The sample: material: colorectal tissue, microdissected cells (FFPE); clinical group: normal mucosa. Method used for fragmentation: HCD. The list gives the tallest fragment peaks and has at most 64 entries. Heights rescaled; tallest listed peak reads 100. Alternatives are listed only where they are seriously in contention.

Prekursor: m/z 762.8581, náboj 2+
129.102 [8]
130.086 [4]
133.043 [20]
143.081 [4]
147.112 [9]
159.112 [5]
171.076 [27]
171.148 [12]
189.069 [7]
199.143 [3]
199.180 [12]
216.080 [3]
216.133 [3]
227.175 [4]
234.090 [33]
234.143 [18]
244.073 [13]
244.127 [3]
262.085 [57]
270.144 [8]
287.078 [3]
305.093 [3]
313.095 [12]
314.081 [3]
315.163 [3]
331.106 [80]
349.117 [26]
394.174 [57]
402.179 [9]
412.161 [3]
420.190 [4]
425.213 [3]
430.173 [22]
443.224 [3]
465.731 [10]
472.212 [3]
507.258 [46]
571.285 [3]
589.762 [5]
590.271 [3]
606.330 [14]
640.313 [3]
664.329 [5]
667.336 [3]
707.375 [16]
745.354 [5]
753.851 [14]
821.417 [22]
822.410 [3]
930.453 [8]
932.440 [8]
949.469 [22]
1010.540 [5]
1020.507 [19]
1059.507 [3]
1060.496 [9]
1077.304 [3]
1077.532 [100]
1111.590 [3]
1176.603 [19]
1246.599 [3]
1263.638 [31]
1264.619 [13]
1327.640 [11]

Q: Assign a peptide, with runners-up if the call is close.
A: C(cam)TSVGAQNTVIC(cam)SK
P(correct): 99%
Next best: none found

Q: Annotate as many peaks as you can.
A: 1077.532 (y10), 331.106 (b3-H2O), 262.085 (b2), 394.174 (y3), 507.258 (y4), 234.090 (a2), 1263.638 (y12), 349.117 (b3), 430.173 (b4-H2O), 821.417 (y7), 949.469 (y8), 133.043 (a1), 1020.507 (y9), 1176.603 (y11), 234.143 (y2), 707.375 (y6), 753.851 (p-H2O(2+)), 606.330 (y5), 244.073 (b2-H2O), 147.112 (y1), 1060.496 (y10-NH3), 932.440 (y8-NH3), 129.102 (y1-H2O), 130.086 (y1-NH3), 315.163 (internal-NTV), 244.127 (internal-SVG), 443.224 (internal-QNTV), 1246.599 (y12-NH3), 216.133 (y2-H2O)

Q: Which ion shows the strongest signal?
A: The peak at m/z 1077.532 comes from y10, that is, the last 10 residues (GAQNTVICSK), charge 1+.

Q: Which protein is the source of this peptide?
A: Epithelial cell adhesion molecule (EPCAM, P16422), residues 48 to 61.

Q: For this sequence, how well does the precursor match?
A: Using the theoretical m/z of 762.8609, one obtains an error of -3.6 ppm.

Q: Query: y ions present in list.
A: y1, y2, y3, y4, y5, y6, y7, y8, y9, y10, y11 and y12.